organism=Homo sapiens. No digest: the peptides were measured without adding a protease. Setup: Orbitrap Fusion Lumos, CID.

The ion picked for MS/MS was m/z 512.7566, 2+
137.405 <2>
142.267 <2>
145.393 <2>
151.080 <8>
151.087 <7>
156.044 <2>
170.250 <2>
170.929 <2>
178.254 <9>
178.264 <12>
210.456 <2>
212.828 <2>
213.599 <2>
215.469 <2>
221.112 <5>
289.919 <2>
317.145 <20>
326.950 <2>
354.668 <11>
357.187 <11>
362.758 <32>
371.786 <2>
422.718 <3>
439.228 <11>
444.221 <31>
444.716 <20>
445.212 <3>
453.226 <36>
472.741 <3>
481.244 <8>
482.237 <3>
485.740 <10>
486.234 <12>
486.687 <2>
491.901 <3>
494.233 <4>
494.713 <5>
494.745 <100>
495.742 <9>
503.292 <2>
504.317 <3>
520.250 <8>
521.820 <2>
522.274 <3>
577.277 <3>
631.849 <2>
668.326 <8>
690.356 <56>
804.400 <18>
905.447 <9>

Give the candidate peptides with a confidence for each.
AERYGINTT (0.99)

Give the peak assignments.
y2	221.112
y3-18	317.145
b3	357.187
b8-18(2+)	444.221
b8-17(2+)	444.716
b8(2+)	453.226
b4	520.250
b5	577.277
y6	668.326
b6	690.356
b7	804.400
b8	905.447

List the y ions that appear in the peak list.
y2 and y6.

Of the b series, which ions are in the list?
b3, b4, b5, b6, b7 and b8.

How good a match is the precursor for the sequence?
Calculation gives m/z 512.7565, hence an error of +0.1 ppm.

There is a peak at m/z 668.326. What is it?
Assignment for m/z 668.326: y6, i.e. the last 6 residues (YGINTT), charge 1+.